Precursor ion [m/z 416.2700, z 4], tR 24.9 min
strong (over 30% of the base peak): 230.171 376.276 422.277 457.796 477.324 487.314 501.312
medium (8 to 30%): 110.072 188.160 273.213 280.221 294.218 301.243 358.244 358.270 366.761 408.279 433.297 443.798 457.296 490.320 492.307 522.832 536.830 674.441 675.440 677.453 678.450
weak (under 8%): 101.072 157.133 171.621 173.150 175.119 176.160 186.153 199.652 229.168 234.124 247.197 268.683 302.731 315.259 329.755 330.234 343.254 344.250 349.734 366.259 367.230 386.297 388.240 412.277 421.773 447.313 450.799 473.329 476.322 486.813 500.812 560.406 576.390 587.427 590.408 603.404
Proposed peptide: [+229.1629]-K[+229.1629]QQASAITK[+229.1629] (99%)
Error: +3.9 ppm | Explained intensity: 50% | Source protein: Myozenin-2 (Myoz2, Q9JJW5) | Location: 12-20 | Protein's organism: Mus musculus
Fragment matches: 101.072 is Imm-Q, 230.171 is whole tag, 294.218 is b1++, 349.734 is b2-NH3++, 358.244 is b2++, 376.276 is y1, 422.277 is b3++, 457.796 is b4++, 477.324 is y2, 492.307 is b5-H2O++, 501.312 is b5++, 536.830 is b6++, 587.427 is b1, 590.408 is y3

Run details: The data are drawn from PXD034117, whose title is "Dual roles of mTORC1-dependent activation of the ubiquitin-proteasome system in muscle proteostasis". The sample was sourced from Mus musculus. Digest: trypsin. Tandem mass spectra were obtained on Q Exactive HF.